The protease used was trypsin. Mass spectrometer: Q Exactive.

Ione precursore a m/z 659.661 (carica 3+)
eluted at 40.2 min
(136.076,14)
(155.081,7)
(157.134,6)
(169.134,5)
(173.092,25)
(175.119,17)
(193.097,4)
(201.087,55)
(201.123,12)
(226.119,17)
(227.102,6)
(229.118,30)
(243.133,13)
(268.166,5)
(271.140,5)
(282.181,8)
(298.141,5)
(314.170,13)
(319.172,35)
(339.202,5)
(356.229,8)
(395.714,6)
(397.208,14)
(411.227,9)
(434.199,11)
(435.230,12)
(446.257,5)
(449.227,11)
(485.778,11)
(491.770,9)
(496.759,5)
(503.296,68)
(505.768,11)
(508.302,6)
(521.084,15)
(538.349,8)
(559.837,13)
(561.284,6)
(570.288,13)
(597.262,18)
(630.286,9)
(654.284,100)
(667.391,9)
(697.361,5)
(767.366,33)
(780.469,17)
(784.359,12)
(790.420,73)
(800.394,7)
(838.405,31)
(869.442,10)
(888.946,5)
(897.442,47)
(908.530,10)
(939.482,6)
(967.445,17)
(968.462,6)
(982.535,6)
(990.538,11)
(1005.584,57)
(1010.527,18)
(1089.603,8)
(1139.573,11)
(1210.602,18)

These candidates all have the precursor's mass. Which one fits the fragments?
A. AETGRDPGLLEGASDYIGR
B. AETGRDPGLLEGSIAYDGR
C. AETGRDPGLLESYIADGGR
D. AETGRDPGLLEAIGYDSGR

Answer: D

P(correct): 99%
Annotated peaks: immonium Y 136.076, int(PG) 155.081, a2 173.092, y1 175.119, b2 201.087, int(LE) 243.133, int(PGL) 268.166, y3 319.172, y4 434.199, b9++ 449.227, b10-H2O++ 496.759, b10++ 505.768, b11-H2O++ 561.284, b11++ 570.288, y5 597.262, b6 630.286, y6 654.284, y7 767.366, b8 784.359, y8 838.405, a9 869.442, y17++ 888.946, b9 897.442, y9 967.445, a10 982.535, b10 1010.527, b11 1139.573, b12 1210.602
Likely co-fragmented peptide: AELPQLEHIIR/2 at m/z 659.88, with b3 314.170, y4 538.349, y5 667.391, y6 780.469, y7 908.530, y8 1005.584